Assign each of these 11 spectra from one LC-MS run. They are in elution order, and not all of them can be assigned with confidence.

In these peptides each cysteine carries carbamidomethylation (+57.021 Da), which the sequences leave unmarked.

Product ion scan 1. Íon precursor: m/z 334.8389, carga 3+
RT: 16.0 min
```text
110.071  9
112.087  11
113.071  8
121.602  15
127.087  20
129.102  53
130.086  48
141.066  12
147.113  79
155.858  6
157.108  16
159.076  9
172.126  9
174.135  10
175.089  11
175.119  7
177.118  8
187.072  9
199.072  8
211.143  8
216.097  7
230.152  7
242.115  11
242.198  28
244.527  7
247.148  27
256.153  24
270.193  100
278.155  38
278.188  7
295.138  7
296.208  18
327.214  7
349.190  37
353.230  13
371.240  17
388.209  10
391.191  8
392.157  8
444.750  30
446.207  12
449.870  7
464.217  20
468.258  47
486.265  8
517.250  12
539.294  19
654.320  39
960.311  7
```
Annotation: no assignments
Candidate peptides: no peptide assigned
Precursor neutral mass: 1001.495 Da

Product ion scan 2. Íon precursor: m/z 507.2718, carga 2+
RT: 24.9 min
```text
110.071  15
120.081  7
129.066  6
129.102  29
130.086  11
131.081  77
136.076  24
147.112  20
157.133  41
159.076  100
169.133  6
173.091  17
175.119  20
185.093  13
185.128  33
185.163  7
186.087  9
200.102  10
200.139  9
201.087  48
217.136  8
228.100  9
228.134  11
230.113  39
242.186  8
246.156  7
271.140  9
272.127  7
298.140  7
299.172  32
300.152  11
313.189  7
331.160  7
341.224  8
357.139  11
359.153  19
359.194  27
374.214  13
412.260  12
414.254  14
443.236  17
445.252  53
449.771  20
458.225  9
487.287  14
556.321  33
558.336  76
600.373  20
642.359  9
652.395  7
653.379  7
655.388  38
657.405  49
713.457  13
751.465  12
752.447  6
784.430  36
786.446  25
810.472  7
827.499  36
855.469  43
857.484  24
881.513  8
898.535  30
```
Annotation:
175.12 y(1) +R
246.16 y(2) +A
374.21 y(3) +Q
445.25 y(4) +A
558.34 y(5) +I
657.41 y(6) +V
786.45 y(7) +E
857.48 y(8) +A
228.10 b(3) +SS(-18.01)A
357.14 b(4) +E
129.07 a(2)
200.10 a(3)
271.14 internal AQA
313.19 internal IAQ
Candidate peptides:
1. SS(-18.01)AEVIAQAR - tentative, 45%
2. S(-18.01)SAEVIAQAR - tentative, 45%
The site of the modification is ambiguous.
Protein match: Dihydropyrimidinase-related protein 2 (DPYSL2, Q16555); Location: 259-268; Precursor neutral mass: 1012.529 Da

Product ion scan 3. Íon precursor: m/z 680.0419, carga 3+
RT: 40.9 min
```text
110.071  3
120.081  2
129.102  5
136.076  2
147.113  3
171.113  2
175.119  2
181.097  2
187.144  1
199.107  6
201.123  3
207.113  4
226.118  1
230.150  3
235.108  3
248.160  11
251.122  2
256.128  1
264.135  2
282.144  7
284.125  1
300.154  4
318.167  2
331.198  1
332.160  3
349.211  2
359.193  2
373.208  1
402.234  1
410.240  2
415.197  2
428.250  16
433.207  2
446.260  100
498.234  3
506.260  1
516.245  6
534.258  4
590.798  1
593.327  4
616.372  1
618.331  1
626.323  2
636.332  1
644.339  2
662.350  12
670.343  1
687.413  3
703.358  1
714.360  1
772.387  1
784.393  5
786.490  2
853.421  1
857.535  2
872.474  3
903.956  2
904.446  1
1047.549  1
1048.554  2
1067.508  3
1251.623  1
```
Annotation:
147.11 y(1) +K
616.37 y(6)
687.41 y(7) +A
786.49 y(8) +V
857.54 y(9) +A
784.39 b(7)
1067.51 b(10) +PGE
534.26 b(10)++
590.80 b(11)++ +L
1251.62 b(12) +A
626.32 b(12)++
129.10 y(1)-H2O
Candidate peptides:
1. LRDGNLDPGELAVAAAAQKK via the M+1 peak - good, 90%
Mods: none; Elemental formula: C87H149N27O29; Intensity explained: 12%; Protein match: Valine--tRNA ligase, mitochondrial (Vars2, Q3U2A8); Location: 686-705; Precursor neutral mass: 2037.104 Da (M+1 peak); Residues the ladder does not order: L1-D7, P8-E10, A15-K19

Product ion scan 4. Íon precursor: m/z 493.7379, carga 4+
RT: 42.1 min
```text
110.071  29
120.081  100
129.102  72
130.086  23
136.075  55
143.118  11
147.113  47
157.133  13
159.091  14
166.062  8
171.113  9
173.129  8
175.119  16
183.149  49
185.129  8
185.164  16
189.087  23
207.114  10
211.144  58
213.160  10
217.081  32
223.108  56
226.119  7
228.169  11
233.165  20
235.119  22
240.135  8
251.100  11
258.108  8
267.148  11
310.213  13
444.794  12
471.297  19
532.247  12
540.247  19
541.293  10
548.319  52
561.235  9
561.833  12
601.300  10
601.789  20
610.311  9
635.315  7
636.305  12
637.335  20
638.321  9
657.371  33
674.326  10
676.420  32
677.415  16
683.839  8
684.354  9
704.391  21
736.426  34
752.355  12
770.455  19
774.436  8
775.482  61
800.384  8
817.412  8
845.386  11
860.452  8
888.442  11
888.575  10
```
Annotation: no assignments
Candidate peptides: unidentified
Precursor neutral mass: 1970.922 Da

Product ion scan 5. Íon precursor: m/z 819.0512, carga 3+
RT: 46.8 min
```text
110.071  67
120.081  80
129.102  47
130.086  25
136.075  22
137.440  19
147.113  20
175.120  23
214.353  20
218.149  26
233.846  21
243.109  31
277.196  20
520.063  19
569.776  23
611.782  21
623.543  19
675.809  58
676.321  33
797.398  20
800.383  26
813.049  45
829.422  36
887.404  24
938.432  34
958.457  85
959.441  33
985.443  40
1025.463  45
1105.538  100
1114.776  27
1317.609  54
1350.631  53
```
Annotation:
147.11 y(1) +K
218.15 y(2) +A
938.43 y(8)
1025.46 y(9) +S
569.78 y(10)++ +L
1350.63 y(12) +PD
675.81 y(12)++
829.42 b(7)
958.46 b(8) +E
1105.54 b(9) +F
1317.61 b(11) +PD
985.44 b(17)++
129.10 y(1)-H2O
130.09 y(1)-NH3
813.05 parent-H2O+++
110.07 immonium H
120.08 immonium F
Candidate peptides:
1. LRFPAEDEFPDLSSHNNHMAK - good, 85%
2. something unlisted - speculative, 15%
Mods: none; Elemental formula: C107H159N31O34S; Intensity explained: 69%; Precursor neutral mass: 2454.132 Da; Residues the ladder does not order: L1-D7, P10-D11, S14-N17, H18-M19

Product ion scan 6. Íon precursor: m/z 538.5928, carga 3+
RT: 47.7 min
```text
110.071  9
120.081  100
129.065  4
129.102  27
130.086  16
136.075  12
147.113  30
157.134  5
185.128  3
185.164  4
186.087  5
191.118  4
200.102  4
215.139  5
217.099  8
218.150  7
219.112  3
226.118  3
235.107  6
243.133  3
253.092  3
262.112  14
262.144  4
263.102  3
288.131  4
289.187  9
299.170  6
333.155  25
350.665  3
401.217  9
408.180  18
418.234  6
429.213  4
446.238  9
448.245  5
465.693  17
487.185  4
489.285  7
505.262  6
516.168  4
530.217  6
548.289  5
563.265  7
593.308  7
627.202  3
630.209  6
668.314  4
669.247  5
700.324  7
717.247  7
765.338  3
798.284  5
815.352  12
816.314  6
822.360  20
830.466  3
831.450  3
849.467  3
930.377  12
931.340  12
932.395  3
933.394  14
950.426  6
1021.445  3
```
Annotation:
147.11 y(1) +K
218.15 y(2) +A
289.19 y(3) +A
418.23 y(4) +E
505.26 y(5) +S
765.34 y(7) +N(-17.03)Y
822.36 y(8) +G
950.43 y(9) +Q
1021.45 y(10) +A
333.16 b(3) +FNA
446.24 b(4) +L
593.31 b(5) +F
129.10 y(1)-H2O
130.09 y(1)-NH3
933.39 y(9)-NH3
429.21 b(4)-NH3
157.13 internal AL-CO
185.13 internal AL
186.09 internal NA
191.12 internal FA-CO
200.10 internal AQ
219.11 internal FA
299.17 internal NAL
120.08 immonium F
136.08 immonium Y
Candidate peptides:
1. FNALFAQGN(-17.03)YSEAAK - fair, 75%
2. something unlisted - speculative, 25%
Precursor neutral mass: 1612.757 Da

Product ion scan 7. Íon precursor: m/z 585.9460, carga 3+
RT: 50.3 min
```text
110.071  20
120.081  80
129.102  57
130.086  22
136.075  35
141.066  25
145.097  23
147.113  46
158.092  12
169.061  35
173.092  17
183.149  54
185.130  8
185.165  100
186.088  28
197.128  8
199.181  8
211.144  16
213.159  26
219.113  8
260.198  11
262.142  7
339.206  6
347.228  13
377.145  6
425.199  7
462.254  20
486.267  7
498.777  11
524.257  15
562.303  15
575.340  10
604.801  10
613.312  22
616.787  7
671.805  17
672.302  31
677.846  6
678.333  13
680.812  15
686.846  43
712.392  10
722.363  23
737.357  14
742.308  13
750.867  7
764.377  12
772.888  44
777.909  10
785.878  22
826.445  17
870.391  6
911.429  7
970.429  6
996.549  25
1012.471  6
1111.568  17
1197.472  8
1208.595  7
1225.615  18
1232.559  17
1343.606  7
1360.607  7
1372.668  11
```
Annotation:
147.11 y(1) +K
262.14 y(2) +D
425.20 y(3) +Y
742.31 y(5) +W(+15.99)D
870.39 y(6) +K
1232.56 y(10)
616.79 y(10)++
1360.61 y(11) +Q
680.81 y(11)++
737.36 y(12)++ +I
785.88 y(13)++ +P
524.26 y(13)+++
186.09 b(2) +AN
129.10 y(1)-H2O
130.09 y(1)-NH3
1343.61 y(11)-NH3
671.81 y(11)-H2O++
672.30 y(11)-NH3++
169.06 b(2)-NH3
158.09 a(2)
339.21 internal PIQ
120.08 immonium F
136.08 immonium Y
Candidate peptides:
1. ANPIQGFSAKW(+15.99)DYDK - fair, 75%
2. something unlisted - speculative, 25%
Precursor neutral mass: 1754.816 Da

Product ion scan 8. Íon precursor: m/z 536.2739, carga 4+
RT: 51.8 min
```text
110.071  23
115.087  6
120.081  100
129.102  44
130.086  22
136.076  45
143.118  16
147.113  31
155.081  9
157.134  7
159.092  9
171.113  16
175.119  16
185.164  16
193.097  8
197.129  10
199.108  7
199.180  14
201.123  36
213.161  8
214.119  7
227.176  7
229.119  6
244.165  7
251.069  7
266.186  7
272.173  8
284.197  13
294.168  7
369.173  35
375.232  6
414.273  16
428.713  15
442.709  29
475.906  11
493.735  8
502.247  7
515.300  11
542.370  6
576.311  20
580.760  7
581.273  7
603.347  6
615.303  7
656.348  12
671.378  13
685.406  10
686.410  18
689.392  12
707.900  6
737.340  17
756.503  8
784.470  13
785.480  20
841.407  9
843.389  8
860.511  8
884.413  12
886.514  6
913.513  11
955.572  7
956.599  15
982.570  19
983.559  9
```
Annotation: no assignments
Candidate peptides: no peptide assigned
Precursor neutral mass: 2141.066 Da

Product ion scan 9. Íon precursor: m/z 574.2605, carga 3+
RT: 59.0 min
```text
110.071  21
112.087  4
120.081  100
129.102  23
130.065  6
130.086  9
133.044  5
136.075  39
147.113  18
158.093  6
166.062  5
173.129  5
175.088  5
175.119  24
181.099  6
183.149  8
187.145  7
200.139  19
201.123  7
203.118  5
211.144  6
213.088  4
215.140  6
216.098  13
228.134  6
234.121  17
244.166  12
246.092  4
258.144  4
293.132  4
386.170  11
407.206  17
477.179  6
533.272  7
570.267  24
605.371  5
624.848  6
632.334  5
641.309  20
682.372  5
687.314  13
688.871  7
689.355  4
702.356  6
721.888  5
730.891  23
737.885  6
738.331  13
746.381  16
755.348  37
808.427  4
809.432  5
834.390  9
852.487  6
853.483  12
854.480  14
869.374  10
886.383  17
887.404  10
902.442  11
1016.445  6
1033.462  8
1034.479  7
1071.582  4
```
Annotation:
175.12 y(1) +R
407.21 y(3) +TM
570.27 y(4) +Y
641.31 y(5) +A
755.35 y(6) +N
886.38 y(7) +M
1033.46 y(8) +F
216.10 b(2) +SQ
477.18 b(4) +CT
687.31 b(6) +PL
834.39 b(7) +F
158.09 y(1)-NH3
738.33 y(6)-NH3
869.37 y(7)-NH3
1016.45 y(8)-NH3
183.15 internal PL-CO
211.14 internal PL
246.09 internal MN
112.09 immonium R-NH3
120.08 immonium F
133.04 immonium C(cam)
136.08 immonium Y
Candidate peptides:
1. SQCTPLFMNAYTMR via the M+1 peak - firm, 99%
Mods: only the fixed ones; Elemental formula: C73H114N20O22S3; Intensity explained: 52%; Precursor neutral mass: 1719.760 Da (M+1 peak); Residues the ladder does not order: S1-Q2, C3-T4, P5-L6, T12-M13

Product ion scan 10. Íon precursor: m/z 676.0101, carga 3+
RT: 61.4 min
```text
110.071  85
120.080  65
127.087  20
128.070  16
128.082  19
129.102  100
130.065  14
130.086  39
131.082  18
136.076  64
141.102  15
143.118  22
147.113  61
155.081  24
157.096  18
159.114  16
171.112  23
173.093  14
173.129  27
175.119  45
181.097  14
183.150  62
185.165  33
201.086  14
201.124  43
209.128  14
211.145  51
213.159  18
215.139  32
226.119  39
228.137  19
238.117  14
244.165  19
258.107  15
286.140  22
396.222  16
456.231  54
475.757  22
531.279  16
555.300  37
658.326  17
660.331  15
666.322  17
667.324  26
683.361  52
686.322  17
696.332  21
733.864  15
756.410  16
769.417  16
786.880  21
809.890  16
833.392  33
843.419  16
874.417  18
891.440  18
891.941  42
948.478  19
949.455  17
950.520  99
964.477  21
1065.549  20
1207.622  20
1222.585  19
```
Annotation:
175.12 y(1) +R
456.23 y(4) +GSH
555.30 y(5) +V
683.36 y(6) +Q
950.52 y(9) +PGL
475.76 y(9)++
1207.62 y(11) +EQ
786.88 y(13)++ +FW(+31.99)
843.42 y(14)++ +L
891.94 y(15)++ +P
666.32 y(6)-NH3
531.28 y(10)-NH3++
226.12 b(3)-H2O
396.22 internal QPGL
110.07 immonium H
120.08 immonium F
Candidate peptides:
1. GSVPLFW(+31.99)EQPGLQVGSHR - good, 85%
2. something unlisted - speculative, 15%
Mods: dioxidation on W7; Elemental formula: C91H136N26O27; Intensity explained: 35%; Precursor neutral mass: 2025.008 Da; Residues the ladder does not order: G1-V3, F6-W7, E8-Q9, P10-L12, G15-H17

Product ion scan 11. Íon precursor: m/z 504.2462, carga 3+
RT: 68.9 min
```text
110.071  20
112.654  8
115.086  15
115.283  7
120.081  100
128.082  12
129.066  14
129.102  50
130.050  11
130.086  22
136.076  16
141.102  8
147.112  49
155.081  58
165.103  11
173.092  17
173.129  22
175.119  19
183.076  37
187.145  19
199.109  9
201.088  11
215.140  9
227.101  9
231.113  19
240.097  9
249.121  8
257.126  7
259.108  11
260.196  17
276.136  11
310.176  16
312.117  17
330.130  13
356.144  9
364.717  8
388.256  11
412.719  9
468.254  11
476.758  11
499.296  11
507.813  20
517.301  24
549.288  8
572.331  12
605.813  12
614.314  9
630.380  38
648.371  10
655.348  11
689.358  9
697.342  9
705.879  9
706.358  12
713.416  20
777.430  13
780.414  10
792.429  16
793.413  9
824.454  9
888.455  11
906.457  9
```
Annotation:
147.11 y(1) +K
260.20 y(2) +L
388.26 y(3) +Q
517.30 y(4) +E
630.38 y(5) +L
777.43 y(6) +M(+15.99)
201.09 b(2) +EA
330.13 b(3) +E
129.10 y(1)-H2O
130.09 y(1)-NH3
499.30 y(4)-H2O
713.42 y(6)-CH4SO
888.46 y(7)-NH3
183.08 b(2)-H2O
312.12 b(3)-H2O
173.09 a(2)
120.08 immonium F
Candidate peptides:
1. EAEFQQM(+15.99)LEQLK via the M+1 peak - fair, 70%
2. EAEFQQM(+15.99)IEQLK via the M+1 peak - speculative, 30%
These differ only by I and L, which have the same mass.
Precursor neutral mass: 1509.717 Da (M+1 peak)

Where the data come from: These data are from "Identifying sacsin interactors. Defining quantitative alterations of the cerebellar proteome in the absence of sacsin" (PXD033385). Species in the dataset: Homo sapiens and Mus musculus. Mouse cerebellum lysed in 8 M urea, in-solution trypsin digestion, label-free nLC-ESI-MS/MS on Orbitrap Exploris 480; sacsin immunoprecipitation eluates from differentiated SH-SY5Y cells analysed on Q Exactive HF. Sample conditions: strain: C57BL/6; material: cerebellum; genotype: wild type; extract: whole tissue lysate (8 M urea); method: Orbitrap Exploris 480. Digestion was done with trypsin. The fragmentation method was HCD.